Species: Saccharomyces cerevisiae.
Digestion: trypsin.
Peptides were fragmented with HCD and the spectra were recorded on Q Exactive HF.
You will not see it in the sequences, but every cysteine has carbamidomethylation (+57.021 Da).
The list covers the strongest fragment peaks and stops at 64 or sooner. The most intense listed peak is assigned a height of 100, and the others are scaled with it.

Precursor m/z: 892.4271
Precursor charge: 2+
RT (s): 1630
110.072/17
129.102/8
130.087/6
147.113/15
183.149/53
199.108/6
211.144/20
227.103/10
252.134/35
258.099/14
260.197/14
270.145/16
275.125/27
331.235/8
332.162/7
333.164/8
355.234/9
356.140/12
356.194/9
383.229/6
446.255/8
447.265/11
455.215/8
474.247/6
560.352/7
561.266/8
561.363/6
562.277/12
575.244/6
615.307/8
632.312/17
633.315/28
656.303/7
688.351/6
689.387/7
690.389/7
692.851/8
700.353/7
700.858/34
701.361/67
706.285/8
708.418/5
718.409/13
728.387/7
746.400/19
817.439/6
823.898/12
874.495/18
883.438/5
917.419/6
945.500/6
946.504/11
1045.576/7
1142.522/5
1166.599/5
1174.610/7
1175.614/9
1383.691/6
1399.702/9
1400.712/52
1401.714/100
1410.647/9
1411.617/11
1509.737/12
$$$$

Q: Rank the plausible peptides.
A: HHVEDLGEYSEDLLK
Confidence: 0.99
Other possibilities: none found

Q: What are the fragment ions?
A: 110.072 (imm H) | 129.102 (y1-18) | 130.087 (y1-17) | 147.113 (y1) | 260.197 (y2) | 275.125 (b2) | 575.244 (b10-18(2+)) | 632.312 (y11-18(2+)) | 706.285 (b12(2+)) | 823.898 (y14(2+)) | 883.438 (precursor-18(2+)) | 917.419 (b8) | 1166.599 (y10) | 1410.647 (y12) | 1509.737 (y13)

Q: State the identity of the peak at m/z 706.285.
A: That peak, m/z 706.285, is b12(2+): the first 12 residues (HHVEDLGEYSED), charge 2+.

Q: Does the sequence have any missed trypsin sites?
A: It has none.

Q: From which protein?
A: Methylenetetrahydrofolate dehydrogenase [NAD(+)] (MTD1, Q02046), residues 226 to 240.

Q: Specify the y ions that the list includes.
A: y1, y2, y10, y12, y13 and y14.